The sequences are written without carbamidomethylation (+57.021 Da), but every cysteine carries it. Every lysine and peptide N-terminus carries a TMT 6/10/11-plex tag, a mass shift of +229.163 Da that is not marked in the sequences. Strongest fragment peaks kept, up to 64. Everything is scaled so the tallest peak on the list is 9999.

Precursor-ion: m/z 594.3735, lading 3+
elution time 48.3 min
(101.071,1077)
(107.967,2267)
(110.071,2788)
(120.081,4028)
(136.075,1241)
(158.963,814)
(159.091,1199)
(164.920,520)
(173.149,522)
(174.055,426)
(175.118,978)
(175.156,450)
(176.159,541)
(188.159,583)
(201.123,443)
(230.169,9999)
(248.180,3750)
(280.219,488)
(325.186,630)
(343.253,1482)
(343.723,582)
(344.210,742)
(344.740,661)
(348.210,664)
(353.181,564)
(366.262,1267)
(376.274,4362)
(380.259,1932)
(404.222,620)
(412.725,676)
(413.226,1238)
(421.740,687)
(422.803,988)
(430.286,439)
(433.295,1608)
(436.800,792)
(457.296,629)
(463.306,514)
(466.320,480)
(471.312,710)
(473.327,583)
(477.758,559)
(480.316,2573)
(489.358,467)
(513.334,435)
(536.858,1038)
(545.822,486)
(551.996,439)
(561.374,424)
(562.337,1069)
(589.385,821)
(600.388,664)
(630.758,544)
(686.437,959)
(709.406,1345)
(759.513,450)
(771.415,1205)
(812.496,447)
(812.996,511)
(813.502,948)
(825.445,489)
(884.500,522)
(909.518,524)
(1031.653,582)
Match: KTAISLFEGK - very strong
Calculated monoisotopic mass: 1780.1067 Da
Intensity explained: 43%
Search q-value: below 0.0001
Source protein: Actin-related protein 8 (Actr8, Q8R2S9)
Residues: 498-507
Protein's organism: Mus musculus
Neutral mass: 1780.099 Da
Stretches of unproven order: K1-T2
Annotated peaks: 120.081: imm F, 230.169: whole tag, 344.740: b(2)^2, 376.274: y(1), 380.259: b(3)^2, 433.295: y(2), 436.800: b(4)^2, 471.312: b(5)-18^2, 480.316: b(5)^2, 536.858: b(6)^2, 562.337: y(3), 709.406: y(4), 759.513: b(3), 909.518: y(6)

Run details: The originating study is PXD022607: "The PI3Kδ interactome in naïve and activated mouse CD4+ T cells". The sample under study is from Mus musculus. Experimental condition: material: CD4+ T cell blasts; extract: streptavidin affinity purification; mixed: p110δ-AviTag vs control pull-down, unstimulated vs TCR-stimulated. The digestion used trypsin. Fragment spectra were generated by HCD and measured on Q Exactive Plus.